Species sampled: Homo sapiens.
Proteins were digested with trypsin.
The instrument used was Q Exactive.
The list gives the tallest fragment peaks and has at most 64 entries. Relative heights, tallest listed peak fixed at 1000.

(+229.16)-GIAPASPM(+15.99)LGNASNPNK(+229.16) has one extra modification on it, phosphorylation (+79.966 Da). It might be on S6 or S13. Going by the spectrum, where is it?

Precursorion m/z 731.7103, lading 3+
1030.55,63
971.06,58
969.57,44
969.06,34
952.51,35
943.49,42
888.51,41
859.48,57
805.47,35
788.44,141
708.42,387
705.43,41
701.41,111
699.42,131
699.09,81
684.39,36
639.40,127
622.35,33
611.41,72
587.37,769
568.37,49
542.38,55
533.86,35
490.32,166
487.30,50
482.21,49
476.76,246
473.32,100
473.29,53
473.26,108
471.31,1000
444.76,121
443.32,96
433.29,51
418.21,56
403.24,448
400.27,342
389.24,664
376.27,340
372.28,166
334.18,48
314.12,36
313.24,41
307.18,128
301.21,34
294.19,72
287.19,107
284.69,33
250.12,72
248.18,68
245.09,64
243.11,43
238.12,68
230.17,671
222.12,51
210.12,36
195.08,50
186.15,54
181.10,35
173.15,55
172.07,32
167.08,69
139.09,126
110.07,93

Take y5 at 788.44, y6 at 859.48 and y8 at 1030.55: this evidence fits S6 and not S13. The location is S6: (+229.16)-GIAPAS(+79.97)PM(+15.99)LGNASNPNK(+229.16).

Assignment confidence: firm
Marked peaks: 376.27 y1; 490.32 y2; 587.37 y3; 294.19 y3++; 701.41 y4; 788.44 y5; 859.48 y6; 1030.55 y8; 287.19 b1; 400.27 b2; 471.31 b3; 568.37 b4; 639.40 b5; 473.29 y2-NH3; 684.39 y4-NH3; 708.42 b6-H3PO4; 805.47 b7-H3PO4; 952.51 b8-H3PO4; 372.28 a2; 443.32 a3; 611.41 a5; 172.07 internal-GN; 243.11 internal-GNA; 245.09 internal-PM(+15.99); 230.17 intact tag